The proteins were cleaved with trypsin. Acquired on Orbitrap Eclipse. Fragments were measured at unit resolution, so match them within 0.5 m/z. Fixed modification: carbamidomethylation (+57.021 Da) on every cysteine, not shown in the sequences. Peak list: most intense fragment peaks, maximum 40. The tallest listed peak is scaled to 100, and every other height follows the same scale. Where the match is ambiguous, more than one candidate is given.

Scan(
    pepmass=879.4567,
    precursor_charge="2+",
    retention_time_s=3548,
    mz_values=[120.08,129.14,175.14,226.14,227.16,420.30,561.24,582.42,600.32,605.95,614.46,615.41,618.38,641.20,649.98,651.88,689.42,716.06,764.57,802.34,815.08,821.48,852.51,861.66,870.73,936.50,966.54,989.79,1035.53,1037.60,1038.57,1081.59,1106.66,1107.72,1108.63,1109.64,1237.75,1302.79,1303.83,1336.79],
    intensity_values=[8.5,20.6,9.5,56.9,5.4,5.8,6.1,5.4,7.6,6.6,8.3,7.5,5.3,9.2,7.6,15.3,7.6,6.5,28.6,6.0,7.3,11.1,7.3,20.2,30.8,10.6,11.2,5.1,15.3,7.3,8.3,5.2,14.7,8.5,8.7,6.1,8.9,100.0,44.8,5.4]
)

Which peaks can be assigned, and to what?
175.14 → y1 +R
821.48 → y6
936.50 → y7 +D
1035.53 → y8 +V
1106.66 → y9 +A
1302.79 → y11 +PV
651.88 → y11(2+)
716.06 → y12(2+) +K
764.57 → y13(2+) +P
815.08 → y14(2+) +T
870.73 → parent-18(2+)
120.08 → Imm-F
1107.72 → y9+i
1303.83 → y11+i

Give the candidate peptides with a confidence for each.
ETPKPVAVDFEELQR [high]